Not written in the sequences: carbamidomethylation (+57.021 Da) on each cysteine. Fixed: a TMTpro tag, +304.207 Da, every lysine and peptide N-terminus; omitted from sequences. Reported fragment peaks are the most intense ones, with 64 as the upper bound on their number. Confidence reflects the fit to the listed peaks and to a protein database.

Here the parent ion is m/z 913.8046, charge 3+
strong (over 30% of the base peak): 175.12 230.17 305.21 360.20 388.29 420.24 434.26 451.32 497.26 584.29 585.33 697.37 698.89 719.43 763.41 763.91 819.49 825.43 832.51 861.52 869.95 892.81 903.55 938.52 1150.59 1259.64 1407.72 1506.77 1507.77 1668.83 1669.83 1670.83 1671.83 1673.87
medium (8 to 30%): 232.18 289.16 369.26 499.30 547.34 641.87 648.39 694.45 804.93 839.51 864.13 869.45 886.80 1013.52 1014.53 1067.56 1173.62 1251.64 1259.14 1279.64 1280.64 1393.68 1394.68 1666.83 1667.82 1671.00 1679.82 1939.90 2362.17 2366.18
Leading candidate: KMEGDLNEM[+15.9949]EIQLSHANR (0.99)
Mods: oxidation on M9; Theoretical neutral mass: 2738.3977 Da; Mass error: -2.1 ppm; Explained intensity: 38%; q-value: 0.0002; Measured neutral mass: 2738.392 Da
Explained peaks:
| m/z | ion |
|---|---|
| 175.12 | y1 |
| 289.16 | y2 |
| 360.20 | y3 |
| 497.26 | y4 |
| 584.29 | y5 |
| 697.37 | y6 |
| 825.43 | y7 |
| 938.52 | y8 |
| 1067.56 | y9 |
| 369.26 | b1++ |
| 499.30 | b3++ |
| 585.33 | b5++ |
| 641.87 | b6++ |
| 698.89 | b7++ |
| 763.41 | b8++ |
| 1150.59 | y10-CH4SO |
| 1279.64 | y11-CH4SO |
| 1393.68 | y12-CH4SO |
| 1506.77 | y13-CH4SO |
| 305.21 | whole tag |
| 763.91 | b8++ M+1 |
| 1280.64 | y11-CH4SO M+1 |
| 1394.68 | y12-CH4SO M+1 |
| 1507.77 | y13-CH4SO M+1 |

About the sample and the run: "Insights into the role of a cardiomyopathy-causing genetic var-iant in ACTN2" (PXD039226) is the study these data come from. Origin (species): Mus musculus. The sample: strain: C57BL/6J; material: embryonic heart ventricle; time: embryonic day 15.5; multiplexed genotypes: wild type and homozygous Actn2 p.Met228Thr (6 each). Digestion: trypsin. The experiment used Q Exactive HF as its mass spectrometer.